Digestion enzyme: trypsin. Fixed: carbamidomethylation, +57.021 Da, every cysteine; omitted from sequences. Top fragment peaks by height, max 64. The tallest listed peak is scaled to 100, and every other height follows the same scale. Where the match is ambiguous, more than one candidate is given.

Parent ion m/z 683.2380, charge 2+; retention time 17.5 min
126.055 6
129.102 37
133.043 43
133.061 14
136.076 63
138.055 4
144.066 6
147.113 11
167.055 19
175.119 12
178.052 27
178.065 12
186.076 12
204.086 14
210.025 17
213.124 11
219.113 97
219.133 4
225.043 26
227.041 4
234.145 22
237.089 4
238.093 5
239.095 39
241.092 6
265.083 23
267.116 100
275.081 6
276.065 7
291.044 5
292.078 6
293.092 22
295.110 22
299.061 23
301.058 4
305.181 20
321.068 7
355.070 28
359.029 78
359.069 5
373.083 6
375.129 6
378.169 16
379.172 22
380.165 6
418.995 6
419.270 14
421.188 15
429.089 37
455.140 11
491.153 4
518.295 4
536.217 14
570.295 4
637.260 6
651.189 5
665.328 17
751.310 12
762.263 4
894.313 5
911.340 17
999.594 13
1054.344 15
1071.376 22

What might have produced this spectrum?
- YMCCNTDKCN - highly likely, 85%

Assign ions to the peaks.
133.043 [imm(C(cam))], 133.061 [y1], 136.076 [imm(Y)], 267.116 [a2], 275.081 [y2-H2O], 276.065 [y2-NH3], 293.092 [y2], 295.110 [b2], 421.188 [y3], 455.140 [b3], 536.217 [y4], 637.260 [y5], 751.310 [y6], 894.313 [y7-NH3], 911.340 [y7], 1054.344 [y8-NH3], 1071.376 [y8]

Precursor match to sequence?
Compared with the calculated m/z (683.2382), the error amounts to -0.2 ppm.

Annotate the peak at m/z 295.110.
Peak at m/z 295.110, assigned b2: the first 2 residues (YM), charge 1+.